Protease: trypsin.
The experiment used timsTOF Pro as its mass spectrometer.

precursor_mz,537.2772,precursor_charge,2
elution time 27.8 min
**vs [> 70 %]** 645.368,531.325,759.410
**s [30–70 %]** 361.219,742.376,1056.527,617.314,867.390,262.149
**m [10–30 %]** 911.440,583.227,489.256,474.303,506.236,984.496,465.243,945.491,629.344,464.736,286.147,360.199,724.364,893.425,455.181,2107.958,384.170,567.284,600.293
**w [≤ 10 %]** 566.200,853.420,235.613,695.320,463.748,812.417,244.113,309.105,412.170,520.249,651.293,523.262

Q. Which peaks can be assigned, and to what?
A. y2 +SR 262.149, y3 +V 361.219, y4 +L 474.303, y5 +G 531.325, y6 +N 645.368, y7 +N 759.410, y8 +W 945.491, y8-NH3²⁺ 464.736, y9-H2O 984.496, b6-NH3 583.227, b7-H2O 695.320

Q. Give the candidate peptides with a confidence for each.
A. AGWNNGLVSR
Probability: 0.99
Other possibilities: none

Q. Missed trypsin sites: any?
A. Zero missed sites.

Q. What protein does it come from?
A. Ubiquinone biosynthesis protein COQ9 (CCNA_03405, A0A0H3CD66), residues 38 to 47.

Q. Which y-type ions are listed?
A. y2, y3, y4, y5, y6, y7 and y8.

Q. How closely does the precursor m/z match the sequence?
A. The theoretical m/z is 537.2780, which gives an error of -1.4 ppm.